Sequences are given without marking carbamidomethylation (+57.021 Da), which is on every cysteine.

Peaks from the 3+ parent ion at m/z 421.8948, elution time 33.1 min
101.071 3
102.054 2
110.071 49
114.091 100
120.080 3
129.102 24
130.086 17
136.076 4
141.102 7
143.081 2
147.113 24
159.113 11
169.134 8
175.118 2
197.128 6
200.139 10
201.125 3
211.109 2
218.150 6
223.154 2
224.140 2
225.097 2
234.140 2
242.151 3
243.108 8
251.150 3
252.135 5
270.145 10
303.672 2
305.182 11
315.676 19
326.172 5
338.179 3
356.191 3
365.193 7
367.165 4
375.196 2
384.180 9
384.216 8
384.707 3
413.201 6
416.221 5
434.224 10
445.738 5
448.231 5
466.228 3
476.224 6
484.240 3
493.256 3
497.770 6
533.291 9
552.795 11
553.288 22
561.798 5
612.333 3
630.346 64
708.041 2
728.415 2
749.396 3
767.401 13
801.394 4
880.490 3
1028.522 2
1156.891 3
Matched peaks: [(114.091, "a1"), (630.346, "y6"), (110.071, "imm. H"), (129.102, "y1-H2O"), (147.113, "y1"), (553.288, "y10-NH3++"), (315.676, "y6++"), (130.086, "y1-NH3"), (767.401, "y7"), (305.182, "y3"), (552.795, "y10-H2O++"), (434.224, "y4"), (270.145, "b2"), (200.139, "y2-H2O"), (533.291, "y5"), (243.108, "int(QN)"), (169.134, "int(PV-CO)"), (365.193, "int(NIH)"), (413.201, "int(PVES)"), (497.770, "y9++"), (218.150, "y2"), (197.128, "int(PV)"), (561.798, "y10++"), (252.135, "b2-H2O"), (326.172, "int(PVE)"), (416.221, "precursor-NH3+++"), (367.165, "b3-NH3"), (242.151, "a2"), (251.150, "int(IH)"), (356.191, "a3"), (612.333, "y6-H2O"), (880.490, "y8"), (101.071, "imm. Q"), (749.396, "y7-H2O"), (201.125, "y2-NH3"), (484.240, "int(PVESA)"), (223.154, "int(IH-CO)"), (1028.522, "b9-H2O"), (102.054, "imm. E"), (375.196, "y7-H2O++")]
Interpretation: (ac)-VQNIHPVESAK 99%
Chemical formula: C55H90N16O18
Precursor mass error: +0.5 ppm
Share of listed intensity explained: 84%
Protein: Nucleobindin-2 (NUCB2, P80303)
Taxon: Homo sapiens
Measured neutral mass: 1262.663 Da
Order not fixed by the main ion series: none

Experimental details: Sample: Homo sapiens. enzyme=trypsin. The fragmentation method was HCD.